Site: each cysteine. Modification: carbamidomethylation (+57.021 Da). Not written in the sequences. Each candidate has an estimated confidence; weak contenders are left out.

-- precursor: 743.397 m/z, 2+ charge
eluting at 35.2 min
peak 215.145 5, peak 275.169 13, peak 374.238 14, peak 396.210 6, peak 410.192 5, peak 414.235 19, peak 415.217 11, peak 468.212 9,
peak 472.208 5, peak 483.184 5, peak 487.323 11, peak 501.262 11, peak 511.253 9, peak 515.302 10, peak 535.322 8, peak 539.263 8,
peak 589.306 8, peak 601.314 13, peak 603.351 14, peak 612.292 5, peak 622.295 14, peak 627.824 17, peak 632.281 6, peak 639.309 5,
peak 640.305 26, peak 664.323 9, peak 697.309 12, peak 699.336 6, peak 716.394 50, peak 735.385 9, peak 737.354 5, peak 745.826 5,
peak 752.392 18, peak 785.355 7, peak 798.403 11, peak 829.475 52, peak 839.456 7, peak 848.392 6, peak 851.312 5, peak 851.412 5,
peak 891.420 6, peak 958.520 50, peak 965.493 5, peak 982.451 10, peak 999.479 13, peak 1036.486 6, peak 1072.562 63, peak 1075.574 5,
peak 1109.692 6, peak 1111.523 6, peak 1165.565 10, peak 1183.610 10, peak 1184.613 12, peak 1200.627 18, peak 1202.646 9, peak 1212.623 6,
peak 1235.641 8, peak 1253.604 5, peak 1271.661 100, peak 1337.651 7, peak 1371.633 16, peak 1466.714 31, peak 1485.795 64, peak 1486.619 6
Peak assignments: y2 = 275.169, y3 = 374.238, b4 = 414.235, y4 = 487.323, b5-NH3 = 511.253, y11-NH3++ = 627.824, b6-H2O = 639.309, y6 = 716.394, b7-H2O = 752.392, y7 = 829.475, y8 = 958.520, b9-NH3 = 982.451, b9 = 999.479, y9 = 1072.562, y10-NH3 = 1183.610, y10-NH3 isotope = 1184.613, y10 = 1200.627, y11 = 1271.661, parent = 1485.795
Proposed sequence: TLAQNELNDLVQK (99%)
Modifications: none | Molecular formula: C63H108N18O23 | Theoretical neutral mass: 1484.7835 Da | Cleavages seen: 9 of 12 | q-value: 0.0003 | From protein: Outer membrane protein beta-barrel domain-containing protein (Fjoh_1789, A5FIZ8) | Position in protein: 88-100 | Observed mass: 1484.779 Da | Specificity: one end was not made by the enzyme

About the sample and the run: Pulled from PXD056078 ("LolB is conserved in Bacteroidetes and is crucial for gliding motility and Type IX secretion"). The sample derives from Flavobacterium johnsoniae. Protease used: trypsin. MS used: timsTOF Pro.